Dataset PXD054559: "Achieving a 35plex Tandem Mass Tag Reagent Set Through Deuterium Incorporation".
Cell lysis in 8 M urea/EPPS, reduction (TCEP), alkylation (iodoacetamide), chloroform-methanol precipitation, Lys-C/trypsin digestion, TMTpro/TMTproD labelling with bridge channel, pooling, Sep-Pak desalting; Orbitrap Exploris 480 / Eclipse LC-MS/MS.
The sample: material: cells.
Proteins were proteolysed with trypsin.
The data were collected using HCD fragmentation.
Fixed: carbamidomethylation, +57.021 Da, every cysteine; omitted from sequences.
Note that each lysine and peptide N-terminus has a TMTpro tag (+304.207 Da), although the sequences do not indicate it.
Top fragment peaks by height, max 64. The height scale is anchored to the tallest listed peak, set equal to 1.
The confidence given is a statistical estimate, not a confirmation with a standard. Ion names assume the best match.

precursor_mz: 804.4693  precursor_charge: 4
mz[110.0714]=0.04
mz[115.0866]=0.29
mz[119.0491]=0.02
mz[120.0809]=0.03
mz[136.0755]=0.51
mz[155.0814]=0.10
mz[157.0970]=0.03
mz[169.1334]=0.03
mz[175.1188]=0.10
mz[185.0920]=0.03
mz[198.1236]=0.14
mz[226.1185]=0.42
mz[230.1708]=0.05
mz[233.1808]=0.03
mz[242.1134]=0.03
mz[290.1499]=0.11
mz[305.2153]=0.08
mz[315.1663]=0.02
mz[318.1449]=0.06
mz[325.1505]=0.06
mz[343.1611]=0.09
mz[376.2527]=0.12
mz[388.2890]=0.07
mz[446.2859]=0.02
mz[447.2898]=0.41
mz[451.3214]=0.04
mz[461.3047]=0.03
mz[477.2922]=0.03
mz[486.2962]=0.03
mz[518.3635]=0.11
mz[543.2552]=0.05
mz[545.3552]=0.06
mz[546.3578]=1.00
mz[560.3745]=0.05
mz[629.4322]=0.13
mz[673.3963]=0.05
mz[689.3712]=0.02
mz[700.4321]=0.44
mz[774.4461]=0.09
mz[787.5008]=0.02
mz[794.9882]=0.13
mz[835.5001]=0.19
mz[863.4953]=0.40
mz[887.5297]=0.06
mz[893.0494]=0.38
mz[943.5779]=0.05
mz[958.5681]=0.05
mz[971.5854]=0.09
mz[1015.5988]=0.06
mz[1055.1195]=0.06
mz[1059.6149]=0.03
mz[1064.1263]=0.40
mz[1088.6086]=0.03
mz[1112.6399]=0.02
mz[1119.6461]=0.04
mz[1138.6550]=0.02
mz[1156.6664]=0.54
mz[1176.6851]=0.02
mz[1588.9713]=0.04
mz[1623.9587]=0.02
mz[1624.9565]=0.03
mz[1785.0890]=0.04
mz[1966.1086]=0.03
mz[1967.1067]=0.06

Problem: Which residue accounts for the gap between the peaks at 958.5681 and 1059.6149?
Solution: Between the peaks lies a gap of 101.0468, matching threonine (T), for which the residue mass is 101.0477.

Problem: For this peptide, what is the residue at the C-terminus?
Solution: R, arginine.

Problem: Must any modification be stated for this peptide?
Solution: Nope.

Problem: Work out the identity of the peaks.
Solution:
| m/z | ion |
|---|---|
| 136.0755 | imm(Y) |
| 155.0814 | internal PG |
| 157.0970 | internal PS-CO |
| 175.1188 | y1 |
| 185.0920 | internal PS |
| 198.1236 | internal PQ-CO |
| 226.1185 | internal PQ |
| 242.1134 | internal PSG |
| 305.2153 | intact tag |
| 318.1449 | internal PGY |
| 343.1611 | internal PSGT |
| 376.2527 | b1 |
| 447.2898 | b2 |
| 518.3635 | a3 |
| 543.2552 | internal PGYPQ |
| 546.3578 | b3 |
| 629.4322 | internal PVK |
| 673.3963 | y6 |
| 700.4321 | b5 |
| 774.4461 | y7 |
| 794.9882 | y12++ |
| 835.5001 | a6 |
| 863.4953 | b6 |
| 887.5297 | y8 |
| 893.0494 | y14++ |
| 943.5779 | y15++ |
| 958.5681 | y9 |
| 1015.5988 | y17++ |
| 1055.1195 | y18-H2O++ |
| 1059.6149 | y10 |
| 1064.1263 | y18++ |
| 1088.6086 | b8 |
| 1119.6461 | y19-NH3++ |
| 1138.6550 | y11-H2O |
| 1156.6664 | y11 |
| 1176.6851 | y20++ |
| 1588.9713 | y12 |
| 1785.0890 | y14 |

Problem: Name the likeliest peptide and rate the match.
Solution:
* AAVPGYPQPSGTPVKPTALTGTLQVR [0.99]

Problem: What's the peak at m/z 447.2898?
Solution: You are looking at b2 at m/z 447.2898, which corresponds to the first 2 residues (AA), charge 1+.

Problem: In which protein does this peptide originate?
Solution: Serine/threonine-protein kinase N3 (PKN3, Q6P5Z2), residues 259 to 284.